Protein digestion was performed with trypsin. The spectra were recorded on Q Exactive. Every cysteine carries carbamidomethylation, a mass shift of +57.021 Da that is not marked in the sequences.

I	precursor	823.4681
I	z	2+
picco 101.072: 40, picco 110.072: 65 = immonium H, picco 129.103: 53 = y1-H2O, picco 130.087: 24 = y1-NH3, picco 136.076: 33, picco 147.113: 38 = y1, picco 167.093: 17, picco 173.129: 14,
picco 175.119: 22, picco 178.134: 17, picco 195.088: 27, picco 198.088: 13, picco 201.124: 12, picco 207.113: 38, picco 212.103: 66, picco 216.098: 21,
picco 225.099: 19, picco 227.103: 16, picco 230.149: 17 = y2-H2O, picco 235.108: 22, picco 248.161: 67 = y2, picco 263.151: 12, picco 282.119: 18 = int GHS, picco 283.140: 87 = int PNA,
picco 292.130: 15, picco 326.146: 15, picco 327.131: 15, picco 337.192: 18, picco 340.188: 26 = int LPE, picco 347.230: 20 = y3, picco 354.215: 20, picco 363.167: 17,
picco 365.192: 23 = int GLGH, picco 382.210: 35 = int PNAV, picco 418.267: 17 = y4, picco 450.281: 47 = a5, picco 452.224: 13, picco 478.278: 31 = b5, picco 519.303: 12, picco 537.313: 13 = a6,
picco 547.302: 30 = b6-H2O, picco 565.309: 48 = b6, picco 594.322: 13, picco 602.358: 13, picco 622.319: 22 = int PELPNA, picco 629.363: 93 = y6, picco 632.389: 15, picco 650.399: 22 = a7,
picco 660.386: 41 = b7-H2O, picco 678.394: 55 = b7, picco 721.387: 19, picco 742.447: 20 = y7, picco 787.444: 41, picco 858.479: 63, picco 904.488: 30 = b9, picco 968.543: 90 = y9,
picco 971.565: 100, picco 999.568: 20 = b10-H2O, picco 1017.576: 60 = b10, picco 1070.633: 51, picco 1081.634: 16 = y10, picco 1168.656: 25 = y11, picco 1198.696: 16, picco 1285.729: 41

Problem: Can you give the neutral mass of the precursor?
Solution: 1644.922 Da, from (m/z − 1.00728) × 2.

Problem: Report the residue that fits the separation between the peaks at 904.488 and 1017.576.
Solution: They sit 113.088 apart, and that matches leucine or isoleucine (L/I) (residue mass 113.084).

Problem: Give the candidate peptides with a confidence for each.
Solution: IGLGHSLPELPNAVTK - 99%

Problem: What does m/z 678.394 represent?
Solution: At m/z 678.394 the ion is b7, which denotes the first 7 residues (IGLGHSL), charge 1+.

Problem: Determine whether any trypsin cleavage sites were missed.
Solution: There are none.

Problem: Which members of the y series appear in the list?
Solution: y1, y2, y3, y4, y6, y7, y9, y10 and y11.